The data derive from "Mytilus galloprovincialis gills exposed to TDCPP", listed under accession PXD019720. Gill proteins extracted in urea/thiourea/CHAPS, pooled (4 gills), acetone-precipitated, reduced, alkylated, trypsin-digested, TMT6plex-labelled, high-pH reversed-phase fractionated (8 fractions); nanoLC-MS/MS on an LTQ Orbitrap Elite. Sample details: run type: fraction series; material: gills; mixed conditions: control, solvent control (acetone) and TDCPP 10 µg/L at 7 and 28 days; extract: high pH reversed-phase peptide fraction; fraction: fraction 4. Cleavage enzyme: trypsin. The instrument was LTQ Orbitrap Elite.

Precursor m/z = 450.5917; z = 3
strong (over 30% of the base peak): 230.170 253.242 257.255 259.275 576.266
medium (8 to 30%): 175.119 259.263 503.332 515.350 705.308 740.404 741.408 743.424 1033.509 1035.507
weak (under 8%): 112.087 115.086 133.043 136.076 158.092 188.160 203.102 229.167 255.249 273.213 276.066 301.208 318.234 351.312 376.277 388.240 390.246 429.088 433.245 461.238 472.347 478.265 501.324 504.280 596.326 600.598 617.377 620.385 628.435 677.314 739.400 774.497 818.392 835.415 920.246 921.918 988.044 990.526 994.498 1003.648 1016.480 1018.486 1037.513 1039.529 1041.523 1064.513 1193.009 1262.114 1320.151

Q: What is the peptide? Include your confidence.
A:
1) [TMT6plex]-AC[Carbamidomethyl]DELK[TMT6plex]R (confidence 98%)

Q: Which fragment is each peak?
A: imm(R-NH3) (112.087), imm(C(cam)) (133.043), y_1-NH3 (158.092), y_1 (175.119), cleaved tag (230.170), a_1 (273.213), b_1 (301.208), a_2 (433.245), b_2 (461.238), y_2-NH3 (515.350), b_3 (576.266), y_3-NH3 (628.435), a_4 (677.314), b_4 (705.308), y_4 (774.497), b_5 (818.392)

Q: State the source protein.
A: ZMYND11 (MGAL_10B028876, A0A8B6BFZ3), residues 330 to 336.

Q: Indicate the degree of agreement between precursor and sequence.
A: The theoretical value, m/z 450.5919, yields a relative error of -0.4 ppm.

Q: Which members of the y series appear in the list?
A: y1 and y4.